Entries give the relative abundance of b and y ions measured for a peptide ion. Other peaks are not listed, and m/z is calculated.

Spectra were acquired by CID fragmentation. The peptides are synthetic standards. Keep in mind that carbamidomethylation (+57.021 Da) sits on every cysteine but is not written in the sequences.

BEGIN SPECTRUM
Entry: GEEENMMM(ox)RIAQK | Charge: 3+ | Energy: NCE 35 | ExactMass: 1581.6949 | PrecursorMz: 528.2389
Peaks
698.823 <1.00> y11 2+, 634.301 <0.19> y10 2+, 569.780 <0.11> y9 2+
690.240 <0.09> b6, 187.071 <0.08> b2, 447.238 <0.06> y7 2+
512.759 <0.04> y8 2+, 381.718 <0.02> y6 2+, 316.114 <0.01> b3
445.157 <0.01> b4, 346.208 <0.01> y3, 718.802 <0.01> b12 2+
562.712 <0.01> b9 2+, 308.200 <0.01> y5 2+, 654.773 <0.01> b11 2+
619.254 <0.01> b10 2+, 559.199 <0.01> b5, 615.394 <0.01> y5
763.344 <0.01> y12 2+, 459.293 <0.01> y4, 275.171 <0.01> y2
762.429 <0.01> y6, 821.280 <0.01> b7, 968.316 <0.01> b8
230.150 <0.01> y4 2+, 893.470 <0.01> y7
END SPECTRUM

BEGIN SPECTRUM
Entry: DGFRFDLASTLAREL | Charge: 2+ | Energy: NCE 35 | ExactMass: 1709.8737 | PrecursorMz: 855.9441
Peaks
798.431 <1.00> y14 2+, 973.568 <0.13> y9, 738.321 <0.08> b6
790.397 <0.06> b14 2+, 623.294 <0.05> b5, 789.446 <0.05> y7
725.875 <0.04> b13 2+, 1235.663 <0.02> y11, 1088.595 <0.02> y10
860.484 <0.01> y8, 922.442 <0.01> b8, 696.386 <0.01> y12 2+
702.414 <0.01> y6, 1110.521 <0.01> b10, 1223.605 <0.01> b11
769.920 <0.01> y13 2+, 1294.643 <0.01> b12, 476.225 <0.01> b4
612.306 <0.01> b11 2+, 601.367 <0.01> y5, 488.283 <0.01> y4
1009.474 <0.01> b9, 417.246 <0.01> y3, 426.206 <0.01> b7 2+
461.725 <0.01> b8 2+, 320.124 <0.01> b3, 505.241 <0.01> b9 2+
395.227 <0.01> y7 2+, 1450.744 <0.01> b13, 618.335 <0.01> y11 2+
487.287 <0.01> y9 2+, 1391.764 <0.01> y12, 851.405 <0.01> b7
261.145 <0.01> y2, 1579.786 <0.01> b14, 1538.833 <0.01> y13
END SPECTRUM

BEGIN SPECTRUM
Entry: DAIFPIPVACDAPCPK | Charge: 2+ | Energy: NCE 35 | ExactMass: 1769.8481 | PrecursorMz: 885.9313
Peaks
736.357 <1.00> y13 2+, 1114.502 <0.68> y10, 1324.639 <0.66> y12
754.413 <0.40> b7, 662.823 <0.25> y12 2+, 657.361 <0.18> b6
853.482 <0.14> b8, 300.155 <0.12> b3, 447.224 <0.12> b4
918.381 <0.11> y8, 557.755 <0.09> y10 2+, 501.249 <0.07> y4
1270.614 <0.06> b12, 847.344 <0.05> y7, 572.286 <0.05> y5
792.899 <0.05> y14 2+, 544.277 <0.04> b5, 509.228 <0.04> y9 2+
1471.707 <0.04> y13, 687.313 <0.03> y6, 1227.586 <0.03> y11
614.297 <0.02> y11 2+, 1527.697 <0.02> b14, 1084.550 <0.02> b10
924.519 <0.02> b9, 1017.449 <0.02> y9, 1199.577 <0.01> b11
1367.666 <0.01> b13, 1624.750 <0.01> b15, 459.694 <0.01> y8 2+
404.196 <0.01> y3
END SPECTRUM

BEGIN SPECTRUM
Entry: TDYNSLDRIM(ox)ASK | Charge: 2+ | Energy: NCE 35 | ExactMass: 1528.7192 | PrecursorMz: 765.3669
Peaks
657.330 <1.00> y11 2+, 721.403 <0.22> y6, 1078.516 <0.10> b9
648.798 <0.08> b11 2+, 809.331 <0.07> b7, 1296.589 <0.07> b11
1225.552 <0.07> b10, 1383.621 <0.06> b12, 965.432 <0.06> b8
836.429 <0.05> y7, 1036.546 <0.05> y9, 305.182 <0.05> y3
949.514 <0.04> y8, 714.843 <0.04> y12 2+, 452.217 <0.03> y4
575.798 <0.03> y10 2+, 581.220 <0.03> b5, 1150.589 <0.03> y10
234.145 <0.02> y2, 565.301 <0.02> y5, 494.188 <0.02> b4
692.314 <0.02> b12 2+, 694.304 <0.01> b6, 518.776 <0.01> y9 2+
380.145 <0.01> b3, 613.280 <0.01> b10 2+, 1313.652 <0.01> y11
483.220 <0.01> b8 2+, 475.260 <0.01> y8 2+, 539.762 <0.01> b9 2+
361.205 <0.01> y6 2+, 217.082 <0.01> b2, 1428.679 <0.01> y12
END SPECTRUM